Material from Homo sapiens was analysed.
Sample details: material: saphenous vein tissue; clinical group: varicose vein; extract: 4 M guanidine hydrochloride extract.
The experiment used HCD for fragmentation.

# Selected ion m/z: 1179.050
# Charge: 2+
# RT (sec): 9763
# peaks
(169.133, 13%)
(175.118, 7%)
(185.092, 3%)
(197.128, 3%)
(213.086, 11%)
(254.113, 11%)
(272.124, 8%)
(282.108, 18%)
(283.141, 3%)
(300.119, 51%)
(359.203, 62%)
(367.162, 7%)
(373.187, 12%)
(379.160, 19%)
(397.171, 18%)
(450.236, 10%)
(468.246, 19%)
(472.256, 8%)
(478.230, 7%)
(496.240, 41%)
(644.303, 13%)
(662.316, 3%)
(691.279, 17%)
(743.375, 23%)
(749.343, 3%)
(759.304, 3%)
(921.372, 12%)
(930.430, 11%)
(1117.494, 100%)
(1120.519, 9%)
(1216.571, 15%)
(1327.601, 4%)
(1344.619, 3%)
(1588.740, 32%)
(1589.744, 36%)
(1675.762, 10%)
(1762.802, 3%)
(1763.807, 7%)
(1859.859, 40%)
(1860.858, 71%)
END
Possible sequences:
1. (ac)-DGSPVPSSPFQVPVTEGC(cam)DPSR [90%]
Protein's organism: Homo sapiens
Observed mass: 2356.085 Da
Fragment annotation: 169.133 int(PV-CO), 175.118 y1, 185.092 int(SP), 197.128 int(PV), 213.086 int(DP), 254.113 int(PSS-H2O), 272.124 int(PSS), 282.108 int(DPS-H2O), 300.119 int(DPS), 359.203 y3, 373.187 int(PFQ), 468.246 int(PVPSS), 472.256 int(PFQV), 644.303 int(PSSPFQ), 691.279 y6, 921.372 y8, 930.430 y17²⁺, 1117.494 y10, 1216.571 y11, 1327.601 y12-NH3, 1344.619 y12, 1588.740 y14, 1589.744 y14 iso1, 1675.762 y15, 1762.802 y16, 1859.859 y17, 1860.858 y17 iso1